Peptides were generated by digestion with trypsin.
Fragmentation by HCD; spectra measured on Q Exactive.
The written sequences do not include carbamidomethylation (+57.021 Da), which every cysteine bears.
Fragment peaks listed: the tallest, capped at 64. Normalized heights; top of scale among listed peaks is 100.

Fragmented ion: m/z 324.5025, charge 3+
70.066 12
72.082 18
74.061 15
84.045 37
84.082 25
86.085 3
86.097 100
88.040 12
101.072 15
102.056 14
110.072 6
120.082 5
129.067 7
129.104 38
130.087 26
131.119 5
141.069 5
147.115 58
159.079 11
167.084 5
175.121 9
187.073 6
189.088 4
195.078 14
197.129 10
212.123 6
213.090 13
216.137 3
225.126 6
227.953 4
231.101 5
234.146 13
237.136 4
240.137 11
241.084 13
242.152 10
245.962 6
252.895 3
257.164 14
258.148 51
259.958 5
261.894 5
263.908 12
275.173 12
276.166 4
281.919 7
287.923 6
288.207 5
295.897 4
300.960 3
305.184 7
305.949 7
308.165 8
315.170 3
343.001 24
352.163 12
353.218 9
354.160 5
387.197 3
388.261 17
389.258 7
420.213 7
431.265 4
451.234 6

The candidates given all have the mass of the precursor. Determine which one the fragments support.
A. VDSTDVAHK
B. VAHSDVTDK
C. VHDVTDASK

C

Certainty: very strong, 99%
Peak annotations: [(72.082, "immonium V"), (74.061, "y1^2+"), (84.082, "immonium K-17"), (88.040, "immonium D"), (110.072, "immonium H"), (129.104, "y1-18"), (130.087, "y1-17"), (147.115, "y1"), (216.137, "y2-18"), (234.146, "y2"), (237.136, "b2"), (305.184, "y3"), (352.163, "b3"), (420.213, "y4"), (451.234, "b4")]